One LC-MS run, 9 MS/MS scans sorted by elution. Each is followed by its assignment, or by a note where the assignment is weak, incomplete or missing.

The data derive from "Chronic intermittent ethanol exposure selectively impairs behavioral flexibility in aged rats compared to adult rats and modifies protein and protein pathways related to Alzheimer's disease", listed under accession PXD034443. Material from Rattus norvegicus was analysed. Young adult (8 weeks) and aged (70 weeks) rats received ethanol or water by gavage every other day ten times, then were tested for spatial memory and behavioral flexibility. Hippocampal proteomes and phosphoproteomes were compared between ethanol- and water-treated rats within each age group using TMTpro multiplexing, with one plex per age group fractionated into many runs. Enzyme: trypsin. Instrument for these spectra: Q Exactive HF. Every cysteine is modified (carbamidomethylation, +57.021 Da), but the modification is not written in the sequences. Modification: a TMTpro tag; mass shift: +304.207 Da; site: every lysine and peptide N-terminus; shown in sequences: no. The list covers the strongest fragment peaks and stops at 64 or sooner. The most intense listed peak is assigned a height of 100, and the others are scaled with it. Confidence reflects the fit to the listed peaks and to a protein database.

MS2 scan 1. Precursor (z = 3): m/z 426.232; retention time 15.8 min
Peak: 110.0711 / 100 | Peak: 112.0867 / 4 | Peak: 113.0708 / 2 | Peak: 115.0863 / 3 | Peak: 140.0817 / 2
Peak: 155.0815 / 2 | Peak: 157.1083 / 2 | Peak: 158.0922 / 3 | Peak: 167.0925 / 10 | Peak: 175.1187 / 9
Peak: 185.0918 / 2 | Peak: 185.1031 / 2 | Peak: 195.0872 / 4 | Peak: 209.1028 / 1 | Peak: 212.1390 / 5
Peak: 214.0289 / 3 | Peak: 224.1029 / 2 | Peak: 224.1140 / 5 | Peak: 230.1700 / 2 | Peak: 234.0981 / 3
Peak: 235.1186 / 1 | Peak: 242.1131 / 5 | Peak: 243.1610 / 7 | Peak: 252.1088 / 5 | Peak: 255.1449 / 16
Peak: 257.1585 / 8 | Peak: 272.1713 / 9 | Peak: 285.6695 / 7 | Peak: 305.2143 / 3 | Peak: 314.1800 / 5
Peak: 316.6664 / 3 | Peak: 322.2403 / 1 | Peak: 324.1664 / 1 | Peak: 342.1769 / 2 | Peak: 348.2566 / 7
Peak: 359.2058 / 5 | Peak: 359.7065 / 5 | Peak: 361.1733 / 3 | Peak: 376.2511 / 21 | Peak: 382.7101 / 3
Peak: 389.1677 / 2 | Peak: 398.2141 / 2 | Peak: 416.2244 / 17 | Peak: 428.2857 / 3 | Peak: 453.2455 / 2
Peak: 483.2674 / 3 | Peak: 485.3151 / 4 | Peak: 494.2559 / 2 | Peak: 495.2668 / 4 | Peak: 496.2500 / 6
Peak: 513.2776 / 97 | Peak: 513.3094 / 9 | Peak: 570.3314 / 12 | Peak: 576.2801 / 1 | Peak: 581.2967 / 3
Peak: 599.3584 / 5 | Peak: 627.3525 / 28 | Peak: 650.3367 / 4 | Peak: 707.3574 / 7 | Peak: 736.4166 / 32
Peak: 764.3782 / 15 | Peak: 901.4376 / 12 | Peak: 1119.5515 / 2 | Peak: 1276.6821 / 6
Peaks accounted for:
- immonium H, 110.0711
- immonium R-NH3, 112.0867
- internal-PG, 155.0815
- y(1)-H2O, 157.1083
- y(1)-NH3, 158.0922
- internal-HG-CO, 167.0925
- y(1), 175.1187
- internal-SP, 185.0918
- internal-HG, 195.0872
- internal-PGS-H2O, 224.1029
- internal-HP, 235.1186
- internal-PGS, 242.1131
- internal-HGG, 252.1088
- y(2)-NH3, 255.1449
- b(2)^2, 257.1585
- y(2), 272.1713
- b(3)^2, 285.6695
- whole tag, 305.2143
- b(4)^2, 314.1800
- y(6)-H2O^2, 316.6664
- y(3)-NH3, 342.1769
- a(1), 348.2566
- y(3), 359.2058
- b(1), 376.2511
- b(5)^2, 382.7101
- internal-HGGH, 389.1677
- y(4)-H2O, 398.2141
- y(4), 416.2244
- a(2), 485.3151
- b(8)-H2O^2, 494.2559
- y(5)-H2O, 495.2668
- y(5)-NH3, 496.2500
- y(5), 513.2776
- b(2), 513.3094
- b(3), 570.3314
- a(4), 599.3584
- b(4), 627.3525
- y(6), 650.3367
- y(7), 707.3574
- y(8), 764.3782
- y(9), 901.4376
- precursor, 1276.6821
Best hit: AHGGHPGSPR
Est. probability: 99%
PTMs: only the fixed ones
Calculated mass: 1275.6757 Da
Intensity explained: 84%
Protein: Proline-rich transmembrane protein 2 (Prrt2, D3ZFB6)
Residues: 235-244
Order not shown by the fragments: none

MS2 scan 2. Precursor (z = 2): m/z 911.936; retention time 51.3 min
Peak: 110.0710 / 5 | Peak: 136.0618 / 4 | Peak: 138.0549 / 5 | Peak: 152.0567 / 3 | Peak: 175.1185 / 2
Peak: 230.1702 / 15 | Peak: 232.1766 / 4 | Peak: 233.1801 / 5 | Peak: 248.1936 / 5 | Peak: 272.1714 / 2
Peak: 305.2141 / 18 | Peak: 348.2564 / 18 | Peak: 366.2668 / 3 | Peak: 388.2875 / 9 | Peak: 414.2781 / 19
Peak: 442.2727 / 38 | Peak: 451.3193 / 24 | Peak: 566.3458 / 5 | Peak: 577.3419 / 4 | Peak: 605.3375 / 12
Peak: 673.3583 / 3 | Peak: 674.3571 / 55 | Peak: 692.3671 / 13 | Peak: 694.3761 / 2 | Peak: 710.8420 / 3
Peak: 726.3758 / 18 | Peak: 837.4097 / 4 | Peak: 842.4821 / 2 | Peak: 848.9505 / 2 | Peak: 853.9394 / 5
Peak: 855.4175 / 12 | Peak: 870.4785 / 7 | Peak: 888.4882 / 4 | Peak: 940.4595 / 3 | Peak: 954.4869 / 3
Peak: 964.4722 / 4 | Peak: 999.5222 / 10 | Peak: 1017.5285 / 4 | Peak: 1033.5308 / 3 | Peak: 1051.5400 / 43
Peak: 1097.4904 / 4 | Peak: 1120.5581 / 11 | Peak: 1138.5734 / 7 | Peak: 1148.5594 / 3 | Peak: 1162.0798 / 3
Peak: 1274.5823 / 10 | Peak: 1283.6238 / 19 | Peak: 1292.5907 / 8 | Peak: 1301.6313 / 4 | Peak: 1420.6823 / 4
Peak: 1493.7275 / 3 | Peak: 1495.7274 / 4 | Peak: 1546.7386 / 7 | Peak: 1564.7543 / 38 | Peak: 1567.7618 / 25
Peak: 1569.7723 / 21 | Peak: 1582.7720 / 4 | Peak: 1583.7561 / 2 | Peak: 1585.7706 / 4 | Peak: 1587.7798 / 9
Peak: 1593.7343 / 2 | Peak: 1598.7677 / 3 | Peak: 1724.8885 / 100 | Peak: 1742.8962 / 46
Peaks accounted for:
- immonium H, 110.0710
- whole tag, 305.2141
- a(1), 414.2781
- b(1), 442.2727
- y(1), 451.3193
- y(2), 566.3458
- a(2), 577.3419
- b(2), 605.3375
- b(3)-H3PO4, 674.3571
- y(3), 726.3758
- y(4)-H2O, 837.4097
- y(4), 855.4175
- b(5)-H3PO4, 870.4785
- y(5), 954.4869
- b(6)-H3PO4, 999.5222
- y(6)-H2O, 1033.5308
- y(6), 1051.5400
- b(6), 1097.4904
- y(7)-H3PO4, 1120.5581
- b(8)-H3PO4, 1274.5823
- y(8)-H3PO4, 1283.6238
Best hit: HYS(ph)PVECDK
Est. probability: 99%
PTMs: phosphorylation on S3
Calculated mass: 1821.8618 Da
Intensity explained: 44%
Protein: Disks large homolog 2 (Dlg2, Q63622)
Residues: 363-371
Order not shown by the fragments: none

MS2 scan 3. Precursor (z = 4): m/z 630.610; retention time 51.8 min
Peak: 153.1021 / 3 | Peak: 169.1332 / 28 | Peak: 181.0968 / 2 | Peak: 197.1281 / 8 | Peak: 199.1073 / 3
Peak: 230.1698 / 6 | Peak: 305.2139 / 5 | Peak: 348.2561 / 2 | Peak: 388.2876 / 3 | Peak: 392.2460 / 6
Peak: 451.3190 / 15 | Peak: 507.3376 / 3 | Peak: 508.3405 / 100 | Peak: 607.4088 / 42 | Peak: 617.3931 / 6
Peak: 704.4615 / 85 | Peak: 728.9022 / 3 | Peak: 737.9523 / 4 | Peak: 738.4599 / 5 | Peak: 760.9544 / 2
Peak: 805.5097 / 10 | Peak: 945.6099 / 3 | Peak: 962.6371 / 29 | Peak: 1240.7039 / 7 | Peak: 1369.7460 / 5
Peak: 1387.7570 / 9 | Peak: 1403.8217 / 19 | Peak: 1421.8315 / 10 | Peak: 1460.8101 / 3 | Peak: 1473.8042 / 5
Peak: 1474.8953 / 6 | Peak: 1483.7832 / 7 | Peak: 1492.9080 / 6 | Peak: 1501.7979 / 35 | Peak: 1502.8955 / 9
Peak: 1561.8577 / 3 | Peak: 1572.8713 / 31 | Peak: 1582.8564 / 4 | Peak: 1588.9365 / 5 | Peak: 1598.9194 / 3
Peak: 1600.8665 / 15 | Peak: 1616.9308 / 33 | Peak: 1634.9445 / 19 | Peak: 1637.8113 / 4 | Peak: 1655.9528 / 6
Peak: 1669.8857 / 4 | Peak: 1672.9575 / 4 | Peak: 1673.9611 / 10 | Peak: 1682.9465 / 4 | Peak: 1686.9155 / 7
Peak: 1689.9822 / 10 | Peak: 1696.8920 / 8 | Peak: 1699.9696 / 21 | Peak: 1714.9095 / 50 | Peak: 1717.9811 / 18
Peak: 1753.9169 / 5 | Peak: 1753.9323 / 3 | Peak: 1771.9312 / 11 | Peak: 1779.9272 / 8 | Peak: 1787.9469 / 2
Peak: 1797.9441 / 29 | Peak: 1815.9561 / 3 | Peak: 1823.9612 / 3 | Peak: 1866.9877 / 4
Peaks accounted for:
- internal-PV-CO, 169.1332
- internal-PT-H2O, 181.0968
- internal-PV, 197.1281
- internal-PT, 199.1073
- whole tag, 305.2139
- y(1), 451.3190
- y(2), 508.3405
- y(3), 607.4088
- y(4), 704.4615
- y(5), 805.5097
- b(3)-H3PO4, 962.6371
- b(5)-H2O, 1240.7039
- b(6)-H2O, 1369.7460
- b(6), 1387.7570
- b(7)-H3PO4, 1403.8217
- a(7), 1473.8042
- b(7)-H2O, 1483.7832
- b(7), 1501.7979
- b(8)-H3PO4, 1502.8955
- a(8), 1572.8713
- b(8)-H2O, 1582.8564
- b(8), 1600.8665
- b(9)-H3PO4, 1616.9308
- a(9), 1686.9155
- b(9)-H2O, 1696.8920
- b(9), 1714.9095
- b(10)-H3PO4, 1717.9811
- b(10)-H2O, 1797.9441
- b(10), 1815.9561
Best hit: KRS(ph)PTENVNTPVGK
Est. probability: 98%
PTMs: phosphorylation on S3
Calculated mass: 2518.4090 Da
Intensity explained: 76%
Protein: MAP kinase-activating death domain protein (Madd, O08873)
Residues: 1036-1049
Order not shown by the fragments: K1-E6

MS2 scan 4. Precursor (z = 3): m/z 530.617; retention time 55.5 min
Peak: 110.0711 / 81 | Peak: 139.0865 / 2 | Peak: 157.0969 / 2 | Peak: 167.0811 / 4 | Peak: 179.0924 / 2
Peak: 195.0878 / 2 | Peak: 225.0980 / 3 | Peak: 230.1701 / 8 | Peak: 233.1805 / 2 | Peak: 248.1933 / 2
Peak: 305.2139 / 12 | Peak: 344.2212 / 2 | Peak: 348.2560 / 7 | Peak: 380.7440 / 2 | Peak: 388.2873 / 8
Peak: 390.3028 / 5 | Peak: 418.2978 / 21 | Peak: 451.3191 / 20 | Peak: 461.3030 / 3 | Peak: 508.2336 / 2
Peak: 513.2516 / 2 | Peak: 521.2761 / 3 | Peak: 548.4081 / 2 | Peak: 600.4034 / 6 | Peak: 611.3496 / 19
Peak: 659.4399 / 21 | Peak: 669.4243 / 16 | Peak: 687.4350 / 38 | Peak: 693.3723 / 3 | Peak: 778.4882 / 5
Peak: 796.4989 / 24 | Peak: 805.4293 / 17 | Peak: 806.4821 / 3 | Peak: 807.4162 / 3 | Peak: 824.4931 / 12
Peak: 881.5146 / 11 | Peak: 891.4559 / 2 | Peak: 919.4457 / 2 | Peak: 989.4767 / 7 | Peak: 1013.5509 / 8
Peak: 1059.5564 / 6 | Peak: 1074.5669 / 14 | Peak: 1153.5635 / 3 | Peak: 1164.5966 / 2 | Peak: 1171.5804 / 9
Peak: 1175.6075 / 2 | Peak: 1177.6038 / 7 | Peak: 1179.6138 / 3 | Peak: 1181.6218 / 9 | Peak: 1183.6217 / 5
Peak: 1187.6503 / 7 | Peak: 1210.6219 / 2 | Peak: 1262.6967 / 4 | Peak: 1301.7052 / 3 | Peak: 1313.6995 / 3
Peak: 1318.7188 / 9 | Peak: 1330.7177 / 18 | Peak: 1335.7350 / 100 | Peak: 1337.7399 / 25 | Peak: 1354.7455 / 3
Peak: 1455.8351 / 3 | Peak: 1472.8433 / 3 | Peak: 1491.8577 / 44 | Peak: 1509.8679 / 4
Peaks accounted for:
- immonium H, 110.0711
- whole tag, 305.2139
- a(1), 390.3028
- b(1), 418.2978
- y(1), 451.3191
- b(7)-H3PO4^2, 521.2761
- b(3)-H3PO4, 600.4034
- y(2), 611.3496
- b(4)-H3PO4, 687.4350
- y(4), 805.4293
- b(5)-H3PO4, 824.4931
- b(6)-H3PO4, 881.5146
- y(7)-H3PO4, 1074.5669
Best hit: IIS(ph)SHGCK
Est. probability: 90%
Other candidates: IISS(ph)HGCK, 10%
PTMs: phosphorylation on S3
Calculated mass: 1588.8294 Da
Intensity explained: 38%
Protein: Sodium/potassium-transporting ATPase subunit alpha-2 (Atp1a2, P06686)
Residues: 203-210
Order not shown by the fragments: I2-S4, H5-G6

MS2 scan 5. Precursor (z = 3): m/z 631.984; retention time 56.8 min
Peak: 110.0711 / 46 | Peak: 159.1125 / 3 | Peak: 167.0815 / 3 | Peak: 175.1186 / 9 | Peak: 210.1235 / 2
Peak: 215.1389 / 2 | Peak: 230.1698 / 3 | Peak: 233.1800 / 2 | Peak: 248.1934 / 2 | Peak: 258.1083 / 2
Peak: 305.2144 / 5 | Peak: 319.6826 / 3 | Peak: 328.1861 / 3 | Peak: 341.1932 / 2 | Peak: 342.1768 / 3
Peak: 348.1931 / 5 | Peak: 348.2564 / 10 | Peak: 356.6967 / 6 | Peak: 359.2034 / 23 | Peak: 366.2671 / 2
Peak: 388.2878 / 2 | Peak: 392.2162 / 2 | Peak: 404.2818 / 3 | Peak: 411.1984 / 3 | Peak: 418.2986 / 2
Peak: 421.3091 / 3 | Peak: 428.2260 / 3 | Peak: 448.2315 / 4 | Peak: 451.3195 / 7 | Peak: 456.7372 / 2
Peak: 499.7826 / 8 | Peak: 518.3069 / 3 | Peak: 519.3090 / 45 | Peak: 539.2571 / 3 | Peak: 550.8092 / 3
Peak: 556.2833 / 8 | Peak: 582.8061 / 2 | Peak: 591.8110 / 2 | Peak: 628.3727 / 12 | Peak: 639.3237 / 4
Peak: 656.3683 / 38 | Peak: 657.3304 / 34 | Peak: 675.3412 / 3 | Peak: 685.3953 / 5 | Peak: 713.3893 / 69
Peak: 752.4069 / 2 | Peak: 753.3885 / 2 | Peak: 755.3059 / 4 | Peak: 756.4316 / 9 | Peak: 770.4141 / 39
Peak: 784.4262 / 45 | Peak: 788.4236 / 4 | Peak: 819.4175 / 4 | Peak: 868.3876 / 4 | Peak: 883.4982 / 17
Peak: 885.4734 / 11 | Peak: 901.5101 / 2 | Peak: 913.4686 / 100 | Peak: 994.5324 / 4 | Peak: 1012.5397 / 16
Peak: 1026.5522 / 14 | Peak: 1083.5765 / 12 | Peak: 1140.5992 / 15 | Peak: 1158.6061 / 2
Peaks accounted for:
- immonium H, 110.0711
- y(1), 175.1186
- internal-IT, 215.1389
- internal-GAE, 258.1083
- whole tag, 305.2144
- b(3)-H2O^2, 319.6826
- y(3)-H2O, 341.1932
- y(3)-NH3, 342.1768
- b(4)-H2O^2, 348.1931
- y(3), 359.2034
- b(1), 404.2818
- y(4)-H3PO4, 428.2260
- b(6)-H2O^2, 448.2315
- b(2), 519.3090
- y(5)-H3PO4, 556.2833
- a(3), 628.3727
- b(3), 656.3683
- y(6)-H3PO4, 657.3304
- a(4), 685.3953
- b(4), 713.3893
- y(6), 755.3059
- a(5), 756.4316
- y(7)-H3PO4, 770.4141
- b(5), 784.4262
- y(7), 868.3876
- y(8)-H3PO4, 883.4982
- a(6), 885.4734
- b(6), 913.4686
- y(9)-H3PO4, 1012.5397
- b(7), 1026.5522
- y(10)-H3PO4, 1083.5765
- y(11)-H3PO4, 1140.5992
Best hit: VDHGAEIITQS(ph)PSR
Est. probability: 98%
PTMs: phosphorylation on S11
Calculated mass: 1892.9318 Da
Intensity explained: 85%
Protein: Microtubule-associated protein 2 (Map2, P15146)
Residues: 1806-1819
Order not shown by the fragments: T9-S11, P12-S13

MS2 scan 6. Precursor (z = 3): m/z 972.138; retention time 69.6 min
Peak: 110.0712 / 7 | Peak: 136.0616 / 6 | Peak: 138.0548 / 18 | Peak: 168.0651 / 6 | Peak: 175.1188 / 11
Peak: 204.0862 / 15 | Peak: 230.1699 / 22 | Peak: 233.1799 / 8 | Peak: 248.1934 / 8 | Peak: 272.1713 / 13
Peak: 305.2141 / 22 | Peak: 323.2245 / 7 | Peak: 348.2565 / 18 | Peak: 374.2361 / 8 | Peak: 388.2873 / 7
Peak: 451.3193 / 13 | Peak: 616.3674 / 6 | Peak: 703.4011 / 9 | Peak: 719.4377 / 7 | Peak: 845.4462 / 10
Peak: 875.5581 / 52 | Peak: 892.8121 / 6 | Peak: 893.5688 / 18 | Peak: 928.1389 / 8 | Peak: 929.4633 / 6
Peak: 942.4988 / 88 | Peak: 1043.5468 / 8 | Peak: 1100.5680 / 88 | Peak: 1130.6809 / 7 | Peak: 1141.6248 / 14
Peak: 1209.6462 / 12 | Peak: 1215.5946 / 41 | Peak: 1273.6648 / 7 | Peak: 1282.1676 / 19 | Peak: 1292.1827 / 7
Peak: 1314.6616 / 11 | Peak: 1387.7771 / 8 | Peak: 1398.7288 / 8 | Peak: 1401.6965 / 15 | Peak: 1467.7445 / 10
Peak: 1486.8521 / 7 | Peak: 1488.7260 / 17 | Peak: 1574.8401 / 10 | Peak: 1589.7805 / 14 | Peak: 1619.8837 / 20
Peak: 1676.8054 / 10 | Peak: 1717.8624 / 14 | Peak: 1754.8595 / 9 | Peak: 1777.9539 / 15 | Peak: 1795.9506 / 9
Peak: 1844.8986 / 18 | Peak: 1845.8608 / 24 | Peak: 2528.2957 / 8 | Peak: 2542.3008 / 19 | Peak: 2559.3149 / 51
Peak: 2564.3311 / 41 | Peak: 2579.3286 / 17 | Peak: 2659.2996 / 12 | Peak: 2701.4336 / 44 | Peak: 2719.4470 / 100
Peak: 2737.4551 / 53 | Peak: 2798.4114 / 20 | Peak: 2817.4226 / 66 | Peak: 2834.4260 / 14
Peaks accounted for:
- y(1), 175.1188
- y(2), 272.1713
- whole tag, 305.2141
- y(8), 845.4462
- b(3)-H3PO4, 893.5688
- y(9), 942.4988
- y(10), 1043.5468
- y(11), 1100.5680
- b(5)-H2O, 1141.6248
Best hit: SKS(ph)PAS(ph)TSSVNGTPGSQLSTPR
Est. probability: 20%
Other candidates: SKS(ph)PASTSS(ph)VNGTPGSQLSTPR, 15%; SKS(ph)PASTS(ph)SVNGTPGSQLSTPR, 15%; S(ph)KSPAS(ph)TSSVNGTPGSQLSTPR, 10%

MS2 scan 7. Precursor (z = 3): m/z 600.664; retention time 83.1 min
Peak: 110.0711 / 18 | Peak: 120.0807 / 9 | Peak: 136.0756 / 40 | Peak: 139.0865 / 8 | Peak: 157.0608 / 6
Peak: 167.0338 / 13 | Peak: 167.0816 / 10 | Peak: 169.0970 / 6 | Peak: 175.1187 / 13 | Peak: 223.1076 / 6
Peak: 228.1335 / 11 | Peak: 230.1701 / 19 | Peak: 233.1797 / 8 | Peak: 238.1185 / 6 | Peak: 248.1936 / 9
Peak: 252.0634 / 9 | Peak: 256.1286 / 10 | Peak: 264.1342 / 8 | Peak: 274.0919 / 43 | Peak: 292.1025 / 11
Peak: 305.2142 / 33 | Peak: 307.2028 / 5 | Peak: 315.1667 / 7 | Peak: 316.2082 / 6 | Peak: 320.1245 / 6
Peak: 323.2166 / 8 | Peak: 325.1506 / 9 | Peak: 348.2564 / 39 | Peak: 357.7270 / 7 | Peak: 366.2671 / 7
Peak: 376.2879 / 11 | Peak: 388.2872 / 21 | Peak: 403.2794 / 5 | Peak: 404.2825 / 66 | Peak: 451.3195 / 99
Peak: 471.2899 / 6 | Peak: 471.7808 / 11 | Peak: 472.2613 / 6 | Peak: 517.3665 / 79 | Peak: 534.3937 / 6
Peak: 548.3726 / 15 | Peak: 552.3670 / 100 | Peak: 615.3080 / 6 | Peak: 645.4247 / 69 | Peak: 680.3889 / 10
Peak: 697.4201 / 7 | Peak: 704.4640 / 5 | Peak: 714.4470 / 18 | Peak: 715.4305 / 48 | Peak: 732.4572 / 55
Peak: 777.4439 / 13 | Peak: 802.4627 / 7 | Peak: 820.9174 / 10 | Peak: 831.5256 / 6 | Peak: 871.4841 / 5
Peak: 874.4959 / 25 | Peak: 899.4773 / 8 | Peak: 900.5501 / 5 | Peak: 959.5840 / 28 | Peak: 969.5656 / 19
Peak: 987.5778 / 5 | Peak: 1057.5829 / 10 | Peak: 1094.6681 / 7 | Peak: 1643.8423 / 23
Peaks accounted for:
- immonium Y, 136.0756
- whole tag, 305.2142
- internal-QSV, 315.1667
- a(1), 376.2879
- b(1), 404.2825
- y(1), 451.3195
- b(2), 517.3665
- y(2), 552.3670
- b(3), 645.4247
- y(3)-H2O, 697.4201
- a(4), 704.4640
- b(4)-H2O, 714.4470
- y(3), 715.4305
- b(4), 732.4572
- y(4), 802.4627
- b(5), 831.5256
- y(5)-H3PO4, 871.4841
- b(6)-H3PO4, 900.5501
- b(7)-H3PO4, 987.5778
- y(7)-H3PO4, 1057.5829
Best hit: VIQSVS(ph)SYTK
Est. probability: 98%
PTMs: phosphorylation on S6
Calculated mass: 1798.9727 Da
Intensity explained: 56%
Protein: Auxilin (Dnajc6, A0A8I6AMT9)
Residues: 107-116
Order not shown by the fragments: none

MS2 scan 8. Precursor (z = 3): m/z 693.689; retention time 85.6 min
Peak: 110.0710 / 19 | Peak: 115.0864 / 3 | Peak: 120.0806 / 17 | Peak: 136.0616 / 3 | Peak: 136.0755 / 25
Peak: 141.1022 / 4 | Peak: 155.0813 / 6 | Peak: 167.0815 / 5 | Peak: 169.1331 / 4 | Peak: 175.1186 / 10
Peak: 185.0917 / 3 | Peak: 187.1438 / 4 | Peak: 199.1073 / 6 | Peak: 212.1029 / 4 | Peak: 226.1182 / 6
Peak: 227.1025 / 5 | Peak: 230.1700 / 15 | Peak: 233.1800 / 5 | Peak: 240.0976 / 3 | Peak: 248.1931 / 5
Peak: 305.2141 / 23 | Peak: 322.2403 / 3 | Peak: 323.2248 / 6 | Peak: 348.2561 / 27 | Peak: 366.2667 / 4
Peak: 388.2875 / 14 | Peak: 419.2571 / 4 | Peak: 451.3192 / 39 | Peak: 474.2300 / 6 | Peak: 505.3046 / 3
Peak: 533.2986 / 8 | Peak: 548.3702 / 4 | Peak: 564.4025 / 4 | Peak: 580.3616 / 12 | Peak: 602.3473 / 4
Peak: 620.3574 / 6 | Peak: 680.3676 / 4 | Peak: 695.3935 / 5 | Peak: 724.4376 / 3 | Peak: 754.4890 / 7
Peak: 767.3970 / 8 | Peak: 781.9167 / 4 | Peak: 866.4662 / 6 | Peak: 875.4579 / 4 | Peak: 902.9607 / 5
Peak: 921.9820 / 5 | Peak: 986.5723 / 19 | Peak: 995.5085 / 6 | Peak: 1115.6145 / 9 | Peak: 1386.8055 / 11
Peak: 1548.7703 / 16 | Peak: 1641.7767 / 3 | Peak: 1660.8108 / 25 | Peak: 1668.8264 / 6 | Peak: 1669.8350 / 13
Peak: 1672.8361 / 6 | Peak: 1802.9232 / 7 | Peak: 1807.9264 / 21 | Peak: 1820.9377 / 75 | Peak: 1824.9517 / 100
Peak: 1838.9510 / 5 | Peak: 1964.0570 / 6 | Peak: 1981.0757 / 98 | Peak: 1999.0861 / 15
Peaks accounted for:
- immonium F, 120.0806
- immonium Y, 136.0755
- whole tag, 305.2141
- b(1), 419.2571
- y(1), 451.3192
- a(2), 505.3046
- b(2), 533.2986
- b(3), 680.3676
- y(3), 754.4890
- b(4), 767.3970
- y(10)-H3PO4^2, 781.9167
- b(5), 866.4662
- y(5)-H3PO4, 986.5723
- b(6), 995.5085
- y(6)-H3PO4, 1115.6145
- y(10), 1660.8108
Best hit: NNFSVEYS(ph)FRK
Est. probability: 99%
PTMs: phosphorylation on S8
Calculated mass: 2078.0483 Da
Intensity explained: 26%
Protein: Leucine rich repeat and Ig domain containing 3 (Lingo3, A0ABK0LAU1)
Residues: 788-798
Order not shown by the fragments: Y7-S8, F9-R10

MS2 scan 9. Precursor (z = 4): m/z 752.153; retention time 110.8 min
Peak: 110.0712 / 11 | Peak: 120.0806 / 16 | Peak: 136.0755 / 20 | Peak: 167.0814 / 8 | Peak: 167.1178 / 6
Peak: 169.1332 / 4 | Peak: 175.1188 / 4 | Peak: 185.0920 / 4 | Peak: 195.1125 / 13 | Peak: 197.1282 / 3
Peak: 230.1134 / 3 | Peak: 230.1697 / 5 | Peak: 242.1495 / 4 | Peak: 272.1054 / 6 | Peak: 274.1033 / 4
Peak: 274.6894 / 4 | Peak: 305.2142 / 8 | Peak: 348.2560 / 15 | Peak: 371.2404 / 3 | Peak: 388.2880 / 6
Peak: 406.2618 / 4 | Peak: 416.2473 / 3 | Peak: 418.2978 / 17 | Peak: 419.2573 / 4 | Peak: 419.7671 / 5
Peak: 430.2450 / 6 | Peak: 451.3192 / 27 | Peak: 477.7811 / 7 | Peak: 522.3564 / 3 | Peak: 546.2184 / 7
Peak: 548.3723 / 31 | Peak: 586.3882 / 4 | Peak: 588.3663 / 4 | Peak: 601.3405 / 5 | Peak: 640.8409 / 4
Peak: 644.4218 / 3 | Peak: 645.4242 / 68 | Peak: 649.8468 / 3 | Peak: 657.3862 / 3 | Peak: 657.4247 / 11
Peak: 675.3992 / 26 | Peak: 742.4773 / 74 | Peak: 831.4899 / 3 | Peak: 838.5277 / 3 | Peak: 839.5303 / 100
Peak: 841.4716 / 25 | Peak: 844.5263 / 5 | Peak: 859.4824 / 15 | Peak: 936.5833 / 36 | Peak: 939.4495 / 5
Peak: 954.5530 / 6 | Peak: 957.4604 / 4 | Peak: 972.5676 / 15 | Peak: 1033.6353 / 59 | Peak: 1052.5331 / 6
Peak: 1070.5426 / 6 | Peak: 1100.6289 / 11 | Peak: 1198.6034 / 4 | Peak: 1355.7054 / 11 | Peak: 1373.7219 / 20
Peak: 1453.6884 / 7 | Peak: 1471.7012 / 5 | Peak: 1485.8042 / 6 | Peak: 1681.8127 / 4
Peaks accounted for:
- internal-PS-H2O, 167.0814
- internal-PP-CO, 167.1178
- internal-VP-CO, 169.1332
- internal-PS, 185.0920
- internal-PP, 195.1125
- internal-VP, 197.1282
- internal-QT, 230.1134
- internal-LQ, 242.1495
- internal-TDG, 274.1033
- y(2)^2, 274.6894
- whole tag, 305.2142
- b(1), 406.2618
- y(1), 451.3192
- y(2), 548.3723
- b(3)-H2O, 588.3663
- y(3), 645.4242
- b(4)-H3PO4, 675.3992
- y(4), 742.4773
- y(5), 839.5303
- b(6)-H3PO4, 859.4824
- y(6), 936.5833
- b(6)-H2O, 939.4495
- b(6), 957.4604
- b(7)-H3PO4, 972.5676
- y(7), 1033.6353
- b(7)-H2O, 1052.5331
- b(7), 1070.5426
- b(8)-H3PO4, 1100.6289
- b(8), 1198.6034
- b(11)-H3PO4, 1373.7219
- b(11)-H2O, 1453.6884
- b(11), 1471.7012
Best hit: TLSS(ph)PSLQTDGLMASVPPPPPPK
Est. probability: 60%
Other candidates: TLS(ph)SPSLQTDGLMASVPPPPPPK, 35%
Protein: Dedicator of cytokinesis 5 (Dock5, A0A8I5ZK89)
Residues: 1799-1821